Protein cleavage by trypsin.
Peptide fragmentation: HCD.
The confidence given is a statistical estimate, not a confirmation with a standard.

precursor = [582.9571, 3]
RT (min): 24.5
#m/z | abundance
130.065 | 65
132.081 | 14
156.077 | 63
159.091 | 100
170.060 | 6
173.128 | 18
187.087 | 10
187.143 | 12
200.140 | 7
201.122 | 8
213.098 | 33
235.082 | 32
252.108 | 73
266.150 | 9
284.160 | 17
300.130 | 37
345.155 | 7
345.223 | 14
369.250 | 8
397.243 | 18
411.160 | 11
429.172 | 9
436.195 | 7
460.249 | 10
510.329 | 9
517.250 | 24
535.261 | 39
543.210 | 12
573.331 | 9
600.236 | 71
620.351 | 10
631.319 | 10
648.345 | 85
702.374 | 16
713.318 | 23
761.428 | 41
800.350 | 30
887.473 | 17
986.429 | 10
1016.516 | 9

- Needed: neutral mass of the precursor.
  Mass (neutral) 1745.849 Da, computed as (m/z − 1.00728) × 3.

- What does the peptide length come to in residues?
  A total of 16 residues.

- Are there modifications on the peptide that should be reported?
  None to report.

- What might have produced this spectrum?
  NHPSVIIWSLGNESGH (0.99)

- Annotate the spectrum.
  156.077  y1 +H
213.098  y2 +G
300.130  y3 +S
429.172  y4 +E
543.210  y5 +N
600.236  y6 +G
713.318  y7 +L
800.350  y8 +S
986.429  y9 +W
252.108  b2 +NH
436.195  b4 +PS
535.261  b5 +V
648.345  b6 +I
761.428  b7 +I
411.160  y4-H2O
235.082  b2-NH3
517.250  b5-H2O
631.319  b6-NH3
620.351  a6
173.128  int. SL-CO
201.122  int. SL
266.150  int. PSV-H2O
284.160  int. PSV
397.243  int. PSVI
510.329  int. PSVII
159.091  immonium W

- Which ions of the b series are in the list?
  b2, b4, b5, b6 and b7.

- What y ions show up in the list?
  y1, y2, y3, y4, y5, y6, y7, y8 and y9.